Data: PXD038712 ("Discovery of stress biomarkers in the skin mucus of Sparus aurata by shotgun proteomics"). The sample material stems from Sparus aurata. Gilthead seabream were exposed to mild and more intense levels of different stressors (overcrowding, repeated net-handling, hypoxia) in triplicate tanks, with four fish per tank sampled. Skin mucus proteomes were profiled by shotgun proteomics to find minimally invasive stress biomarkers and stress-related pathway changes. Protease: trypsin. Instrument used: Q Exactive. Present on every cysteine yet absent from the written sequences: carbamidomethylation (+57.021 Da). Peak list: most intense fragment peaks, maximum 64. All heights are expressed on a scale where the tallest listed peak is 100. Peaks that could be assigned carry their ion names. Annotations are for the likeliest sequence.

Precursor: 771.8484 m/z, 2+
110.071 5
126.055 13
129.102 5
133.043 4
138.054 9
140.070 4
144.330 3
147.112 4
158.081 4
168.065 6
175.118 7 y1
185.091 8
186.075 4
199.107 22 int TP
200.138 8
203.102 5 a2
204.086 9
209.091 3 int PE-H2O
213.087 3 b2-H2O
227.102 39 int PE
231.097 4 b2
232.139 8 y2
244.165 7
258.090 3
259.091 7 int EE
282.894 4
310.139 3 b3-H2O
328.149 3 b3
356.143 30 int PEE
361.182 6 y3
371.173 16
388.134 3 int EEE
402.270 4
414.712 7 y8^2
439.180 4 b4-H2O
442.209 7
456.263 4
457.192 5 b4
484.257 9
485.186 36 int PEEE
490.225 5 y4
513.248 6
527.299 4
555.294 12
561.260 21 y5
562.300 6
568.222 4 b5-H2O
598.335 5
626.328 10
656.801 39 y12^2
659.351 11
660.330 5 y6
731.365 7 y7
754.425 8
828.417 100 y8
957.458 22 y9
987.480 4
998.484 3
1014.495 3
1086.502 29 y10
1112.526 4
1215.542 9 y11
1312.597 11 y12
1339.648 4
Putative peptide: ETPEEEPAVAEEGR, 99%
Modifications: none
Chemical formula: C63H99N17O28
Monoisotopic mass: 1541.6845 Da
Precursor error: -1.5 ppm
Explained intensity: 67%
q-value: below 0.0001
From protein: Pre-mRNA-splicing factor 38B (prpf38b, A0A671WNU9)
Location: 222-235
Measured neutral mass: 1541.682 Da
Stretches of unproven order: E1-T2